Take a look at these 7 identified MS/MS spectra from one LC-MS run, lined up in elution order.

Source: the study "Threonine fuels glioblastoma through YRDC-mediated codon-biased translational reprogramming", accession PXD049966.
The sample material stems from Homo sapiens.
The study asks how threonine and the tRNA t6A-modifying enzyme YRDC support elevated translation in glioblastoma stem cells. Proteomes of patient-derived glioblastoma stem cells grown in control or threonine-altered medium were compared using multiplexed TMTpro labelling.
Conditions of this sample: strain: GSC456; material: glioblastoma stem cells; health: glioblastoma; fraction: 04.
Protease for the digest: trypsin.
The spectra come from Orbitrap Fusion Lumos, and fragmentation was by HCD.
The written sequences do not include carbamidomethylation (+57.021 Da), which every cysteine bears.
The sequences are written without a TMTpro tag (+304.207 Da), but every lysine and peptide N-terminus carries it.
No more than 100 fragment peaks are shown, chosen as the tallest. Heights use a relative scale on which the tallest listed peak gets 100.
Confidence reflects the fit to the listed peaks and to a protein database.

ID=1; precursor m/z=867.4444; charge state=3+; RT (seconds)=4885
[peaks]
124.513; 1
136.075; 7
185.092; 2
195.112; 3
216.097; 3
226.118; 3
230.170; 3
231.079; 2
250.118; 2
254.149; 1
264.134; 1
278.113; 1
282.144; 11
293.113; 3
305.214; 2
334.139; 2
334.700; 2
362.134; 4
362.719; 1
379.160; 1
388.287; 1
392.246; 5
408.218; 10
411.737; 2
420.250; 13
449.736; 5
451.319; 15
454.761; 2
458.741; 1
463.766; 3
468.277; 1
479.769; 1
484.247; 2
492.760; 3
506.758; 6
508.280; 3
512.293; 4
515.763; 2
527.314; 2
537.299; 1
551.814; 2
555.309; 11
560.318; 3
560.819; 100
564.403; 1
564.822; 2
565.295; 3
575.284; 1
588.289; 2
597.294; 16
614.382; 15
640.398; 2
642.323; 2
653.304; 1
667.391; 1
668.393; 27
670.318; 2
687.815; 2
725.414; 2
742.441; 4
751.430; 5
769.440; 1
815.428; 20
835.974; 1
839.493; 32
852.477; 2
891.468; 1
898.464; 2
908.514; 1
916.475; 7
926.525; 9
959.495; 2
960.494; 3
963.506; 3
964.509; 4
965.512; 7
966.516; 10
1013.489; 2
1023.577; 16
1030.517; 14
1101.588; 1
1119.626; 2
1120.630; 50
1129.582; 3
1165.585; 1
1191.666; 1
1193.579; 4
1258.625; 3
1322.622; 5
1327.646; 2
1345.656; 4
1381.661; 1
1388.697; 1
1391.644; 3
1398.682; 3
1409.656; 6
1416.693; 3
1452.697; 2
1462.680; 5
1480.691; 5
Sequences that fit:
* SYLM[Oxidation]TNYESAPPSPQYK, firm
PTMs: oxidation on M4 | Chemical formula: C105[13C]14H180N22[15N]4O36S | Neutral mass: 2599.311 Da
Ions assigned: imm(Y) at 136.075 | internal PS at 185.092 | internal PP at 195.112 | internal TN at 216.097 | internal PQ at 226.118 | internal NY-CO at 250.118 | internal PPS-H2O at 264.134 | internal NY at 278.113 | internal PPS at 282.144 | internal YE at 293.113 | whole tag at 305.214 | internal TNY at 379.160 | b1 at 392.246 | y4-NH3^2+ at 411.737 | y4^2+ at 420.250 | y1 at 451.319 | y5-H2O^2+ at 454.761 | y5^2+ at 463.766 | y6^2+ at 512.293 | a2 at 527.314 | b2-H2O at 537.299 | y7-H2O^2+ at 551.814 | b2 at 555.309 | y7^2+ at 560.819 | y2 at 614.382 | a3 at 640.398 | b3 at 668.393 | internal PPSPQY at 670.318 | y3-NH3 at 725.414 | y3 at 742.441 | b4-CH4SO at 751.430 | b4 at 815.428 | y4 at 839.493 | b5-CH4SO at 852.477 | b5-H2O at 898.464 | y5-H2O at 908.514 | b5 at 916.475 | y5 at 926.525 | b6-CH4SO at 966.516 | b6-NH3 at 1013.489 | y6 at 1023.577 | b6 at 1030.517 | y7 at 1120.630 | b7-CH4SO at 1129.582 | a7 at 1165.585 | y8 at 1191.666 | b7 at 1193.579 | b8-CH4SO at 1258.625 | b8 at 1322.622 | b9-CH4SO at 1345.656 | a9 at 1381.661 | b9-H2O at 1391.644 | b9 at 1409.656 | b10-CH4SO at 1416.693 | a10 at 1452.697 | b10-H2O at 1462.680 | b10 at 1480.691

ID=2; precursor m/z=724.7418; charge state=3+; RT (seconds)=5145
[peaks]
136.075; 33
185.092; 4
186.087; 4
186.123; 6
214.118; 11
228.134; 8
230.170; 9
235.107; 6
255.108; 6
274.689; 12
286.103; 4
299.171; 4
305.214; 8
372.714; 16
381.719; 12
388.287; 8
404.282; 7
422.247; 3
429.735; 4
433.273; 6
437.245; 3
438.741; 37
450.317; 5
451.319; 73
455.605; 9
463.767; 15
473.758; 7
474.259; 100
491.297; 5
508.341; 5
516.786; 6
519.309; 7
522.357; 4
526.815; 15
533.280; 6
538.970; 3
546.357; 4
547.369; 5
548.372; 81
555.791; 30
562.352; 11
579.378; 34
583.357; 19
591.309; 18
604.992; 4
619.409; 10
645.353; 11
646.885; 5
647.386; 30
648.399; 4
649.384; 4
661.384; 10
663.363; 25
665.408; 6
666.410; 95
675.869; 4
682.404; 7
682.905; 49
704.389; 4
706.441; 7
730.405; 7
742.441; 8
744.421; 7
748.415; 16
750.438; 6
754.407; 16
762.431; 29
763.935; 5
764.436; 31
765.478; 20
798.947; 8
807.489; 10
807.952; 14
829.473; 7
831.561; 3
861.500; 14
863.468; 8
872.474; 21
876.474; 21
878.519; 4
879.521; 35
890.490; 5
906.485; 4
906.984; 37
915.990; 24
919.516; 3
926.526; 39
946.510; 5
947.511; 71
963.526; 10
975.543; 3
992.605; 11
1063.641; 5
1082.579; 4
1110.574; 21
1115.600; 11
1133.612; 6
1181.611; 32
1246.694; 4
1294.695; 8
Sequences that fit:
* QIDSINGTLPSYQK, firm
PTMs: only the fixed ones | Chemical formula: C84[13C]14H160N20[15N]4O30 | Neutral mass: 2171.204 Da
Ions assigned: imm(Y) at 136.075 | whole tag at 305.214 | b1 at 433.273 | y1 at 451.319 | y5^2+ at 463.767 | b2 at 546.357 | y2-NH3 at 562.352 | y2 at 579.378 | b3 at 661.384 | y10-NH3^2+ at 704.389 | b4-H2O at 730.405 | y3 at 742.441 | b4 at 748.415 | y4 at 829.473 | b5 at 861.500 | y5 at 926.526 | b6 at 975.543 | b8-H2O at 1115.600 | b8 at 1133.612 | b9 at 1246.694 | y9-NH3 at 1294.695
Likely also present: VDGSVNAYAINVSQK (3+), giving b2 at 519.309 | b4 at 663.363 | y3 at 666.410 | b5 at 762.431 | y4 at 765.478 | b6 at 876.474 | y5 at 879.521 | b7 at 947.511 | y6 at 992.605 | y7 at 1063.641 | b8 at 1110.574 | b9 at 1181.611

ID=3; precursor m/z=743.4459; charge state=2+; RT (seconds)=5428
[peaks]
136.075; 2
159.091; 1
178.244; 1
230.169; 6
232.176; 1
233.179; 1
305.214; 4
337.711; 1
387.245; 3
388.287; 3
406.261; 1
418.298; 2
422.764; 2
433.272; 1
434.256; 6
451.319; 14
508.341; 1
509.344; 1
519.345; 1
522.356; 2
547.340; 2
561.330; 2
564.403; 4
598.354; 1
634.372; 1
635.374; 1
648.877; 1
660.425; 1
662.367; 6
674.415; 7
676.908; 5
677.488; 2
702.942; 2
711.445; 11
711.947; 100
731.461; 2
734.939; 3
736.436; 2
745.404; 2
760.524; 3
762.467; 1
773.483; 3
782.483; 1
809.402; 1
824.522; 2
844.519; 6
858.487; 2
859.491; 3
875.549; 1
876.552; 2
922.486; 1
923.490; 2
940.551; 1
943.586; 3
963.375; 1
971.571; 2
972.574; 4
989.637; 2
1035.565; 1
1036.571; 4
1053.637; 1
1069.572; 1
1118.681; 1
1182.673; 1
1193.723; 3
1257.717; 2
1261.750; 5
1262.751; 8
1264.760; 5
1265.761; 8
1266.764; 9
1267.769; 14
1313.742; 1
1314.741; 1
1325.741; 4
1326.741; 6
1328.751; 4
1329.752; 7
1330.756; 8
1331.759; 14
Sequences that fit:
* EIDM[Oxidation]LLK, good
PTMs: oxidation on M4 | Chemical formula: C54[13C]14H118N10[15N]4O19S | Neutral mass: 1484.877 Da
Ions assigned: whole tag at 305.214 | a1 at 406.261 | b1 at 434.256 | y1 at 451.319 | a2 at 519.345 | b2 at 547.340 | y2 at 564.403 | a3 at 634.372 | b3 at 662.367 | y3 at 677.488 | p-CH4SO^2+ at 711.445 | b4-CH4SO at 745.404 | y4-CH4SO at 760.524 | b4 at 809.402 | y4 at 824.522 | b5-CH4SO at 858.487 | y5-CH4SO at 875.549 | b5 at 922.486 | b6-CH4SO at 971.571 | b6 at 1035.565

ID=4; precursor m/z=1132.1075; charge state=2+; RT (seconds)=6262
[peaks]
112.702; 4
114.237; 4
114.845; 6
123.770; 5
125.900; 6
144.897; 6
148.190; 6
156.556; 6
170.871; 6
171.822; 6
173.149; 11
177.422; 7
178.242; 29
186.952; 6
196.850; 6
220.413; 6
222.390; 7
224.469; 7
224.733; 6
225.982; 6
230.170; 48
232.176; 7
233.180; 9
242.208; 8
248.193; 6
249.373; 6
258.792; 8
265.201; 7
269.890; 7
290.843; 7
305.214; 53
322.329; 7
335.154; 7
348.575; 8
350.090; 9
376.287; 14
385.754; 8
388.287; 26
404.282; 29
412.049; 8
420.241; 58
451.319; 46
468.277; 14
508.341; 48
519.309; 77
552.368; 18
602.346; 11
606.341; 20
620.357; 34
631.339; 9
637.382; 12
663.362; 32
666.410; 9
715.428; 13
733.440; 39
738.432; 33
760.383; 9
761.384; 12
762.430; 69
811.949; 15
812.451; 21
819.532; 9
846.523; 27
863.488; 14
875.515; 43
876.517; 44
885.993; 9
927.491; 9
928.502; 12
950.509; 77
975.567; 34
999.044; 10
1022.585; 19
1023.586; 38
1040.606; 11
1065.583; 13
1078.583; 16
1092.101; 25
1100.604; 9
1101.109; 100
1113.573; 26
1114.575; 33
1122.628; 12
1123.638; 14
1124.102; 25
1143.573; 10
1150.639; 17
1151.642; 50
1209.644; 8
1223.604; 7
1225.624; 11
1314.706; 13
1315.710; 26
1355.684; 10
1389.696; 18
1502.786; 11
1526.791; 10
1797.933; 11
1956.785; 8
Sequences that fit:
* DVSGVLFQYPDTEGK, firm
PTMs: only the fixed ones | Chemical formula: C90[13C]14H161N19[15N]4O32 | Neutral mass: 2262.200 Da
Ions assigned: whole tag at 305.214 | b1 at 420.241 | y1 at 451.319 | y2 at 508.341 | b2 at 519.309 | b3 at 606.341 | y3-NH3 at 620.357 | y3 at 637.382 | b4 at 663.362 | y4 at 738.432 | b5 at 762.430 | b6 at 875.515 | b6 isotope at 876.517 | y6 at 950.509 | b7 at 1022.585 | y7 at 1113.573 | y7 isotope at 1114.575 | b8 at 1150.639

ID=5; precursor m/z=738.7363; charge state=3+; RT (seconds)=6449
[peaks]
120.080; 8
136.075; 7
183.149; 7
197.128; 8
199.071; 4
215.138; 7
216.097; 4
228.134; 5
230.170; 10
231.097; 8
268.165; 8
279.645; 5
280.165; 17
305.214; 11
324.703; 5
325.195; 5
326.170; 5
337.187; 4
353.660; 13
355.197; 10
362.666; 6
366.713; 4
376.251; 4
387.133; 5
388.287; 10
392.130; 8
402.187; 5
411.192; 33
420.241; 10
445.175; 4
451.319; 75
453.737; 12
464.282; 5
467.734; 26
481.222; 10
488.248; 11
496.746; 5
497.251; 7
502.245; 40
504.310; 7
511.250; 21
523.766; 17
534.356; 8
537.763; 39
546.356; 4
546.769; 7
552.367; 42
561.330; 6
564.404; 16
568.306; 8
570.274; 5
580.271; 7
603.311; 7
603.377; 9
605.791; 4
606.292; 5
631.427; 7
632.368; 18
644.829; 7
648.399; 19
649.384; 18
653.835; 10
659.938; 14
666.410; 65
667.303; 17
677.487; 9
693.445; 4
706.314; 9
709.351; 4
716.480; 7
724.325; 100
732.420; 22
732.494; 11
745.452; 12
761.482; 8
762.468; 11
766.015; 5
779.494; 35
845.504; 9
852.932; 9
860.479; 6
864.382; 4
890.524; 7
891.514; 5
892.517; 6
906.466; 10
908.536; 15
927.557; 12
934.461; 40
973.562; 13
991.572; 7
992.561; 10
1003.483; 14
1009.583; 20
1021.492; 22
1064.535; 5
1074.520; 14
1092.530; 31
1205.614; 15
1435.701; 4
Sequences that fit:
* DCSGPLSALTELNTK, firm
PTMs: only the fixed ones | Chemical formula: C82[13C]14H162N20[15N]4O32S | Neutral mass: 2213.187 Da
Ions assigned: internal LT-H2O at 197.128 | internal LT at 215.138 | internal NT at 216.097 | internal LN at 228.134 | internal TE at 231.097 | internal GPL at 268.165 | whole tag at 305.214 | y3-H2O^2+ at 324.703 | y3-NH3^2+ at 325.195 | internal SGPL at 355.197 | b1 at 420.241 | y1 at 451.319 | y2-H2O at 534.356 | y2 at 552.367 | b2 at 580.271 | y3-H2O at 648.399 | y3-NH3 at 649.384 | y3 at 666.410 | b3 at 667.303 | b4-H2O at 706.314 | b4 at 724.325 | y4-H2O at 761.482 | y4-NH3 at 762.468 | y4 at 779.494 | y5-H2O at 890.524 | y5-NH3 at 891.514 | a6 at 906.466 | y5 at 908.536 | b6 at 934.461 | y6-H2O at 991.572 | y6-NH3 at 992.561 | b7-H2O at 1003.483 | y6 at 1009.583 | b7 at 1021.492 | a8 at 1064.535 | b8-H2O at 1074.520 | b8 at 1092.530 | b9 at 1205.614 | b11 at 1435.701

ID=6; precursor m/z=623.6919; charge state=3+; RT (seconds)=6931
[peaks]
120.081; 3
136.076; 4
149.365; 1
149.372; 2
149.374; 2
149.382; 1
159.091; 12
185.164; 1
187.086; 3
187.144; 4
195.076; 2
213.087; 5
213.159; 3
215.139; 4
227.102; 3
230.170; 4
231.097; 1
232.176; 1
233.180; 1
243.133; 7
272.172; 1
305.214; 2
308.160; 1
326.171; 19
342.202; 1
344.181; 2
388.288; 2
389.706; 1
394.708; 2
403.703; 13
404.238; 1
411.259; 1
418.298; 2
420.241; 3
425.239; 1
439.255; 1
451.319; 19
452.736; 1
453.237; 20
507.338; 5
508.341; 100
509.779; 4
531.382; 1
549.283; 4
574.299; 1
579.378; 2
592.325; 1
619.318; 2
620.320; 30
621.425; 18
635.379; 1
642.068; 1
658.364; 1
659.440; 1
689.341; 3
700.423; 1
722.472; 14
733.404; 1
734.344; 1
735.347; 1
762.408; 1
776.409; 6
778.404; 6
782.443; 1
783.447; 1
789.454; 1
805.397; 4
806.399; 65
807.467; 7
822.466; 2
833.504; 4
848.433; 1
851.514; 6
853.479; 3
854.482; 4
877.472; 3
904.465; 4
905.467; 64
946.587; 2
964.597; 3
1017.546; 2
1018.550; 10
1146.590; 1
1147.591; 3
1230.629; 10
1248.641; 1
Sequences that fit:
* DEAWVLETIGK, firm
PTMs: only the fixed ones | Chemical formula: C73[13C]14H139N15[15N]4O25 | Neutral mass: 1868.054 Da
Ions assigned: imm(W) at 159.091 | internal VL-CO at 185.164 | internal TI-CO at 187.144 | internal ET-H2O at 213.087 | internal VL at 213.159 | internal TI at 215.139 | internal ET at 231.097 | internal LE at 243.133 | whole tag at 305.214 | internal LET-H2O at 326.171 | internal VLE at 342.202 | internal LET at 344.181 | b1 at 420.241 | y1 at 451.319 | y2 at 508.341 | b2 at 549.283 | a3 at 592.325 | b3 at 620.320 | y3 at 621.425 | y4 at 722.472 | a4 at 778.404 | b4 at 806.399 | y5-H2O at 833.504 | y5 at 851.514 | a5 at 877.472 | b5 at 905.467 | y6-H2O at 946.587 | y6 at 964.597 | b6 at 1018.550 | b7 at 1147.591 | b8-H2O at 1230.629 | b8 at 1248.641

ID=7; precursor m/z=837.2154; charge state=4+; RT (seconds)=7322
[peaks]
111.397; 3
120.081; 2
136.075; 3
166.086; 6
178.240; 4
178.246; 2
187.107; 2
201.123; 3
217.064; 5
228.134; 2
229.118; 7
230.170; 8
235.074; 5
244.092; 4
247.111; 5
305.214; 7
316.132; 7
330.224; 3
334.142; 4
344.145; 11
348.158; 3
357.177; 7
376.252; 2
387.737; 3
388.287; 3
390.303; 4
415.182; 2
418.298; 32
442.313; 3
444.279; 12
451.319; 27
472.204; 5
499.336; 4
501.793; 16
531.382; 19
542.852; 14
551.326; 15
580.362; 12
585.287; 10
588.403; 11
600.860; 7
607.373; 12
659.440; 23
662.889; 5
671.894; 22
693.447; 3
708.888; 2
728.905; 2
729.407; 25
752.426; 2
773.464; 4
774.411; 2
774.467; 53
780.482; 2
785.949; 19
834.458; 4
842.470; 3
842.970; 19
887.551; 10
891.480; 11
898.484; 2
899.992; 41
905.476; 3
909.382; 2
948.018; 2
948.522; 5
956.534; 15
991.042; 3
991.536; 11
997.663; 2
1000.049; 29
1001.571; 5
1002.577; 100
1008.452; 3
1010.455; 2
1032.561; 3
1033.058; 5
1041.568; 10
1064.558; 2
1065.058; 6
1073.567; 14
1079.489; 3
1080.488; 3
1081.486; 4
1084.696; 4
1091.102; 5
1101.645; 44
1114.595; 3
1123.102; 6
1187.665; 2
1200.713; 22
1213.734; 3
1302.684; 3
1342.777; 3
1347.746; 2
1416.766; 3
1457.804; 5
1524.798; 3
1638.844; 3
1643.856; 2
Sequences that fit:
* ILGADLDVVM[Oxidation]SLNNLDEESNKK, firm
PTMs: oxidation on M10 | Chemical formula: C126[13C]21H248N30[15N]6O48S | Neutral mass: 3344.832 Da
Ions assigned: internal SL at 201.123 | internal M[Oxidation]S-H2O at 217.064 | internal LN at 228.134 | internal DL at 229.118 | internal M[Oxidation]S at 235.074 | internal GAD at 244.092 | internal VM[Oxidation] at 247.111 | whole tag at 305.214 | internal VM[Oxidation]S-H2O at 316.132 | internal VM[Oxidation]S at 334.142 | internal DLD at 344.145 | internal M[Oxidation]SL at 348.158 | internal LGAD at 357.177 | a1 at 390.303 | internal ADLD at 415.182 | b1 at 418.298 | y2^2+ at 442.313 | y1 at 451.319 | internal NLDE at 472.204 | y3^2+ at 499.336 | b2 at 531.382 | y4^2+ at 542.852 | b3 at 588.403 | y5^2+ at 607.373 | b4 at 659.440 | y6-H2O^2+ at 662.889 | y6^2+ at 671.894 | y7^2+ at 729.407 | b5 at 774.467 | y8^2+ at 785.949 | y9-NH3^2+ at 834.458 | y9^2+ at 842.970 | b6 at 887.551 | y10-NH3^2+ at 891.480 | y10^2+ at 899.992 | y11-NH3^2+ at 948.018 | y11-NH3^2+ isotope at 948.522 | y11^2+ at 956.534 | y12-H2O^2+ at 991.042 | y12-NH3^2+ at 991.536 | y3 at 997.663 | y12^2+ at 1000.049 | b7 at 1002.577 | y13-CH4SO^2+ at 1041.568 | y13-H2O^2+ at 1064.558 | y13-NH3^2+ at 1065.058 | y13^2+ at 1073.567 | y4 at 1084.696 | y14-CH4SO^2+ at 1091.102 | b8 at 1101.645 | y14-NH3^2+ at 1114.595 | y14^2+ at 1123.102 | b9 at 1200.713 | y5 at 1213.734 | y6 at 1342.777 | b10 at 1347.746 | b11-H2O at 1416.766 | y7 at 1457.804